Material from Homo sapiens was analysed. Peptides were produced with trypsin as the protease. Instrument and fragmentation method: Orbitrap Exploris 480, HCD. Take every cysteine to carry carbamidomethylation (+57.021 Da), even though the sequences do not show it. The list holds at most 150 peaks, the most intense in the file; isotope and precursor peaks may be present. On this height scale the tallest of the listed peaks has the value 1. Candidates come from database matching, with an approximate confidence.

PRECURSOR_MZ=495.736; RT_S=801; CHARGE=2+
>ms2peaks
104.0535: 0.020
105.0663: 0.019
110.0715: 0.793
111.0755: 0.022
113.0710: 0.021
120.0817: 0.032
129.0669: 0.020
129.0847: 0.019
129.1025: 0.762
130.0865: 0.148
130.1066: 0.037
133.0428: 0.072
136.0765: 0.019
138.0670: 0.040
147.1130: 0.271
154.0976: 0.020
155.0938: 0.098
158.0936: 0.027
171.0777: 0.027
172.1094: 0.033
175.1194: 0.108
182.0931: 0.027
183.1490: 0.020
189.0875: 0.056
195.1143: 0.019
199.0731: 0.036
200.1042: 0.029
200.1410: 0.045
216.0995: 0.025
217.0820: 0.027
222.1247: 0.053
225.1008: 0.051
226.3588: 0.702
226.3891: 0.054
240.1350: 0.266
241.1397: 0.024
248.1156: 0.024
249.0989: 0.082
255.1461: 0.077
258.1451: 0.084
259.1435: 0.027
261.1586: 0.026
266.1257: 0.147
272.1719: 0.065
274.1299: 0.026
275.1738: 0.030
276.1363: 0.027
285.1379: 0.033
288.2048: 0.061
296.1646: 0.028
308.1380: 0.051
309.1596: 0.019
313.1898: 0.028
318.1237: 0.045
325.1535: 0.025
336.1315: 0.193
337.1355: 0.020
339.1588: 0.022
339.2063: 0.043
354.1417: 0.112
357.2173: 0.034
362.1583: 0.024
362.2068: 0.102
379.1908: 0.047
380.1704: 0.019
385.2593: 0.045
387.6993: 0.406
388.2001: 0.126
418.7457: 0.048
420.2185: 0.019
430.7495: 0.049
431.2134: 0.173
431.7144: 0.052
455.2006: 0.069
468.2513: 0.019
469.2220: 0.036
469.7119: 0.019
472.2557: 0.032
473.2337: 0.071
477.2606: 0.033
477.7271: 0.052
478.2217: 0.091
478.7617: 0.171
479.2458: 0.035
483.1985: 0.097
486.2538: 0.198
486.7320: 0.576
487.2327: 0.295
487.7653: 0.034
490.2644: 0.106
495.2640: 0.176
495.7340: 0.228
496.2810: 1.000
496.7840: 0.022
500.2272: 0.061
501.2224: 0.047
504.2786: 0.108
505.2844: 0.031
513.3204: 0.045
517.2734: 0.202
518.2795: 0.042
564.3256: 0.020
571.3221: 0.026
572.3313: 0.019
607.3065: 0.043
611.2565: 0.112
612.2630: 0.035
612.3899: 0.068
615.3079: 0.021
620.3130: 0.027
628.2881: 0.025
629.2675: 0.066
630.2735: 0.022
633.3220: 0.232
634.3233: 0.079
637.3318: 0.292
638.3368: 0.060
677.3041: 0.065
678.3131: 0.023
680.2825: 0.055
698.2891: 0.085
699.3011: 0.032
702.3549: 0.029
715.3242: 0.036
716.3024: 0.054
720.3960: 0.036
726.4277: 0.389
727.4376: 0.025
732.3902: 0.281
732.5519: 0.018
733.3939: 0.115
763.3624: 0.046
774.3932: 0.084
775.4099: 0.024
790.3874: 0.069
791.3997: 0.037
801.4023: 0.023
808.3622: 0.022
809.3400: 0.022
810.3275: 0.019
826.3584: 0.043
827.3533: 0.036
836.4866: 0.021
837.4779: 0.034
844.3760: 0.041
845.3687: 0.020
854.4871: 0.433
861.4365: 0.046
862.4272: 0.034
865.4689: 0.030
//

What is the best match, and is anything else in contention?
ESHFQSQK
Posterior probability: 99%
Close rivals: none found

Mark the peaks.
110.0715 Imm-H
111.0755 Imm-H M+1
120.0817 Imm-F
129.1025 y1-H2O+
130.0865 y1-NH3+
130.1066 y1-H2O+ M+1
147.1130 y1+
189.0875 a2+
199.0731 b2-H2O+
217.0820 b2+
258.1451 y2-NH3+
275.1738 y2+
336.1315 b3-H2O+
337.1355 b3-H2O+ M+1
354.1417 b3+
362.2068 y3+
379.1908 y6-NH3++
387.6993 y6++
388.2001 y6++ M+1
431.2134 y7++
431.7144 y7++ M+1
472.2557 y4-H2O+
473.2337 y4-NH3+
483.1985 b4-H2O+
486.7320 p-H2O++
487.2327 p-H2O++ M+1
490.2644 y4+
495.7340 p++
500.2272 internal SHFQ
611.2565 b5-H2O+
612.2630 b5-H2O+ M+1
620.3130 y5-NH3+
629.2675 b5+
630.2735 b5+ M+1
637.3318 y5+
638.3368 y5+ M+1
698.2891 b6-H2O+
716.3024 b6+
774.3932 y6+
826.3584 b7-H2O+
861.4365 y7+

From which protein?
Unconventional myosin-Vc (MYO5C, Q9NQX4), residues 1152 to 1159.

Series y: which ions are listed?
y1, y2, y3, y4, y5, y6 and y7.

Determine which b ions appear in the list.
b2, b3, b5 and b6.

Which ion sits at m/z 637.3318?
Peak m/z 637.3318 -> y5+: the last 5 residues (FQSQK), charge 1+.